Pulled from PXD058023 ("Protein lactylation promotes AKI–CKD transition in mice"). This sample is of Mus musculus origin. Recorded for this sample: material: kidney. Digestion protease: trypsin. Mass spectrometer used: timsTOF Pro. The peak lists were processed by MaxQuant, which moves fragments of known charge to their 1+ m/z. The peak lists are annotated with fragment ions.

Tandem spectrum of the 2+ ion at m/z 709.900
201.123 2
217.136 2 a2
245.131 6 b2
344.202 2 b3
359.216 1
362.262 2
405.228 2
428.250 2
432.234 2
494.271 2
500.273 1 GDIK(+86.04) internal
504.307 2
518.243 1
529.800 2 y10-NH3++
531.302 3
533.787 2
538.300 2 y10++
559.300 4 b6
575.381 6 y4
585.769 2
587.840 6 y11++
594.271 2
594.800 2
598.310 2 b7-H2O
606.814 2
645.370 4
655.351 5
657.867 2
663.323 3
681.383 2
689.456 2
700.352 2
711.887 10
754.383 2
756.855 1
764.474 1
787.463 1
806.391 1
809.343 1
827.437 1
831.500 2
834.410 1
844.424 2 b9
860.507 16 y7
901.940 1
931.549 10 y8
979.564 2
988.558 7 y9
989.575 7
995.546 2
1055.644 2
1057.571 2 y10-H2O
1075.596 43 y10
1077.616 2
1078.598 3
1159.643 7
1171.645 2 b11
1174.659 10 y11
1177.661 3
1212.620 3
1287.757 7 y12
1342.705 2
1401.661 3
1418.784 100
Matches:
  MLVSGAGDIK(+86.04)LTK 0.80
  MLVSGAGDIKLTK(+86.04) 0.05
Too few site-determining ions to place the modification firmly.
Measured neutral mass: 1417.785 Da